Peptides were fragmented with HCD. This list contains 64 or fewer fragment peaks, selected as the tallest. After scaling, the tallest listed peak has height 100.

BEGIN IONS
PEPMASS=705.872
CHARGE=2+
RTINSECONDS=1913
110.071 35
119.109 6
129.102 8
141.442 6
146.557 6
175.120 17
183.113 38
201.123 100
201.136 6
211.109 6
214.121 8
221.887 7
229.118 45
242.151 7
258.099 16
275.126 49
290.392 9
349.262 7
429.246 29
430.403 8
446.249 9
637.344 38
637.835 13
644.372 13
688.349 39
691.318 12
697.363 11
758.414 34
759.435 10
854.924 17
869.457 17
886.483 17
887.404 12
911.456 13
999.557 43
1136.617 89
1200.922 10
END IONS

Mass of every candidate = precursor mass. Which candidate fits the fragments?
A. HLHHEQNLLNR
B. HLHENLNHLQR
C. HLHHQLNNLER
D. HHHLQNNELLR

Best fit: D
Match counts for b and y ions: 3 for A, 2 for B, 4 for C and 8 for D.

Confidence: 0.99
Fragment matches: 1136.62 [y9], 275.13 [b2], 999.56 [y8], 637.34 [y10^2+], 110.07 [imm H], 758.41 [y6], 886.48 [y7], 175.12 [y1], 869.46 [y7-NH3], 644.37 [y5], 697.36 [precursor-NH3^2+], 242.15 [internal-LQ]